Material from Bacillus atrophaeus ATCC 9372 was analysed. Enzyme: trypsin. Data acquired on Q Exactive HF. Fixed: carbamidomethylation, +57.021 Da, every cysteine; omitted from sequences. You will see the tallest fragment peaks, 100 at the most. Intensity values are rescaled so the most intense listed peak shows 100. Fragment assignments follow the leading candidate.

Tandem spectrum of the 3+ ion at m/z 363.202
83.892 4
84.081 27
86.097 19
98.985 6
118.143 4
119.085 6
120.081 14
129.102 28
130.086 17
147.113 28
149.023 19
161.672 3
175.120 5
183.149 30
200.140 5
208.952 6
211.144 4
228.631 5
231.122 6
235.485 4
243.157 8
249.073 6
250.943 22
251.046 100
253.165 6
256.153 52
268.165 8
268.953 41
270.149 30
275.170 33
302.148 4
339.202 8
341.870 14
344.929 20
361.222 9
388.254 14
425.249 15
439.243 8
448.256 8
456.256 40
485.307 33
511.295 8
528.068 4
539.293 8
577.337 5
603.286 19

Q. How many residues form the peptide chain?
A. 10 amino acid residues.

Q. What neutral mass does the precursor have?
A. First m/z − 1.00728, then × 3: 1086.584 Da.

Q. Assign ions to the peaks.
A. 147.113 (y(1)) | 275.170 (y(3)) | 388.254 (y(4)) | 485.307 (y(5)) | 243.157 (y(5)²⁺) | 456.256 (b(4)) | 228.631 (b(4)²⁺) | 603.286 (b(5)) | 302.148 (b(5)²⁺) | 129.102 (y(1)-H2O) | 130.086 (y(1)-NH3) | 200.140 (y(2)-H2O) | 253.165 (b(2)-NH3) | 539.293 (b(5)-CH4SO) | 341.870 (precursor-CH4SO³⁺) | 268.165 (int(PIG)) | 339.202 (int(PIGA)) | 84.081 (imm(K-NH3)) | 86.097 (imm(L/I))

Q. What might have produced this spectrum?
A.
1) LREGM(ox)PIGAK | 99%

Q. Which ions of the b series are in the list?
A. b4 and b5.

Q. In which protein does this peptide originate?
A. Large ribosomal subunit protein uL5 (rplE, A0ABM5M3M0), residues 79 to 88.